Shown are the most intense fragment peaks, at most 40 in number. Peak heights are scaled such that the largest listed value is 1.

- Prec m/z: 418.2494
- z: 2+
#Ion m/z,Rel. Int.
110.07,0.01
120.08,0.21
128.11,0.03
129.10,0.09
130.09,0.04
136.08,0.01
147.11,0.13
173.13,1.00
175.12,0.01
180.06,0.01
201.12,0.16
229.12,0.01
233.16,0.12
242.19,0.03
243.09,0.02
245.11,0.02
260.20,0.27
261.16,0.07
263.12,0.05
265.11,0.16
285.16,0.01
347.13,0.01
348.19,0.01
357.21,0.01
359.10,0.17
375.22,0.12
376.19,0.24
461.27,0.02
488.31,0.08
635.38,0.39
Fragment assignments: 147.11 y1; 260.20 y2; 375.22 y3; 488.31 y4; 635.38 y5; 201.12 b2; 348.19 b3; 461.27 b4; 129.10 y1-H2O; 130.09 y1-NH3; 242.19 y2-H2O; 357.21 y3-H2O; 173.13 a2; 229.12 internal ID; 233.16 internal LF-CO; 261.16 internal LF; 376.19 internal FID; 120.08 imm(F)
Suggested sequence: SLFIDLK
Confidence: 0.98
Runners-up: n/a
Mods: none
Formula: C40H66N8O11
Theoretical neutral mass: 834.4851 Da
Mass error: -1.0 ppm
Share of listed intensity explained: 85%
Bonds covered: 5 of 6
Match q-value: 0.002

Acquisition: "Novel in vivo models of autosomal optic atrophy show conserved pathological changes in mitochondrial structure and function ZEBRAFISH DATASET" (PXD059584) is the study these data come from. The sample comes from Danio rerio. Experimental condition: material: larval heads. enzyme=trypsin. Acquisition instrument: Q Exactive. Multiply charged fragments may be listed at their singly charged m/z, since the data were charge-deconvoluted.